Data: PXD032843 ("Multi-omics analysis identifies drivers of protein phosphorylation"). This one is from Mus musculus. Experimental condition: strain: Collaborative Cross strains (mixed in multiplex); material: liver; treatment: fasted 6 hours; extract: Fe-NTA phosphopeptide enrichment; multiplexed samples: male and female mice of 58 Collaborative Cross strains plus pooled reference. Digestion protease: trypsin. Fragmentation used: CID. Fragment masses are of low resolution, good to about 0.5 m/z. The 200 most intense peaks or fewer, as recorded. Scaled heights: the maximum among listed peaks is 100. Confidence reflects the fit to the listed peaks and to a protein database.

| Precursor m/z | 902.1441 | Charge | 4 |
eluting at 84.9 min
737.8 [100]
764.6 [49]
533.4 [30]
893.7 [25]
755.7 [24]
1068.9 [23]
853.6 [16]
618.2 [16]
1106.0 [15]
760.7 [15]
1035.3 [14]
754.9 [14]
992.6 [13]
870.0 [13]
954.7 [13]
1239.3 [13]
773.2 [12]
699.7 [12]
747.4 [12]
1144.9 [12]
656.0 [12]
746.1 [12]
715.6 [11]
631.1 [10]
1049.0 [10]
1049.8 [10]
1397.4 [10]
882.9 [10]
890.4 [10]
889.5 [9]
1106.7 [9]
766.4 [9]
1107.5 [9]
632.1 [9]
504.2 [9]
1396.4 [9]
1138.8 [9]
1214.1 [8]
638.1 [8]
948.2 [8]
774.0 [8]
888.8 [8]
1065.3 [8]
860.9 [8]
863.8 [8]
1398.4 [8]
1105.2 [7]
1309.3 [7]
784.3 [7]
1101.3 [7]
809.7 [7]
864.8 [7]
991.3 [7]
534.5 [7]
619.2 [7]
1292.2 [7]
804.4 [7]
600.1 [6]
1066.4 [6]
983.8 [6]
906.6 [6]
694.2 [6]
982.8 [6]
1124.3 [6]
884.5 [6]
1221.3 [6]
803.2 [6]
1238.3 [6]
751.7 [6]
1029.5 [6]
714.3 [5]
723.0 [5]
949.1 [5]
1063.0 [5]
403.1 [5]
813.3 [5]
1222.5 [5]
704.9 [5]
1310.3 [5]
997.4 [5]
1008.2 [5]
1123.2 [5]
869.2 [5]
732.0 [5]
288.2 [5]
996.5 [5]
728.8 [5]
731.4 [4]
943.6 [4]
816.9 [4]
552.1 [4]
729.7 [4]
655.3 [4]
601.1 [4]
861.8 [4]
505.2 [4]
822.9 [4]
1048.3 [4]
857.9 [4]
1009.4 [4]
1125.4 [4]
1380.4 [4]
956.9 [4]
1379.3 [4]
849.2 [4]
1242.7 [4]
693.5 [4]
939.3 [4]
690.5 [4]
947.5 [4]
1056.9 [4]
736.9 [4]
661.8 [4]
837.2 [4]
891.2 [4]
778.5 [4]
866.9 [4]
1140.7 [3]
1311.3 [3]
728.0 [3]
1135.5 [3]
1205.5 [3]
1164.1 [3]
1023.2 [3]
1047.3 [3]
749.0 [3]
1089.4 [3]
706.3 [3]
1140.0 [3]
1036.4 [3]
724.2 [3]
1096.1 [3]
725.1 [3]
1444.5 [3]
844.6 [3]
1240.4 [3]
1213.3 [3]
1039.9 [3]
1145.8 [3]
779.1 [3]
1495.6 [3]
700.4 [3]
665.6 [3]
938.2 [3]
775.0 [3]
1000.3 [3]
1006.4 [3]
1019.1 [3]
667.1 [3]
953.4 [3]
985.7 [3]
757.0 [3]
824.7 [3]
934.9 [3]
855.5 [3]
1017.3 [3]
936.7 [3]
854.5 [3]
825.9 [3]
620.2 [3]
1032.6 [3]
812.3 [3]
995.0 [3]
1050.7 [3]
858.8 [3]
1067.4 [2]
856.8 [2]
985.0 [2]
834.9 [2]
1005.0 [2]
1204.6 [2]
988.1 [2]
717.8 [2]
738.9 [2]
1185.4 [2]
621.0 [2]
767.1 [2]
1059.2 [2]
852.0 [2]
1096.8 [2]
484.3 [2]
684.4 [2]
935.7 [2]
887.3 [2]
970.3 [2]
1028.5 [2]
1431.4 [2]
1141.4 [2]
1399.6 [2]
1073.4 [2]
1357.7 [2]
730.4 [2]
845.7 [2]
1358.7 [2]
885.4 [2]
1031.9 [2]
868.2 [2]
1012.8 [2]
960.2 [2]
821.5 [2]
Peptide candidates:
  (+229.16)-C(+57.02)DGS(+79.97)PRT(+79.97)PPSTPPATANLSADDDFQNTDLR: 30%
  (+229.16)-C(+57.02)DGS(+79.97)PRTPPST(+79.97)PPATANLSADDDFQNTDLR: 15%
  (+229.16)-C(+57.02)DGS(+79.97)PRTPPS(+79.97)TPPATANLSADDDFQNTDLR: 10%
  (+229.16)-C(+57.02)DGSPRT(+79.97)PPST(+79.97)PPATANLSADDDFQNTDLR: 10%
  another sequence or form: 35%
Same sequence; the site is what is uncertain.
Fragment ions (first sequence): 288.2 y2 | 403.1 y3 | 504.2 y4 | 533.4 b7-H3PO4++ | 618.2 y5 | 619.2 y5 13C | 631.1 b4-H3PO4 or b8++ | 746.1 y6 | 764.6 b11-H2O++ | 773.2 b11++ or b12-H3PO4++ | 821.5 b13-H3PO4++ | 889.5 y16-H2O++ | 1049.0 b17++ | 1396.4 y12 | 1444.5 b10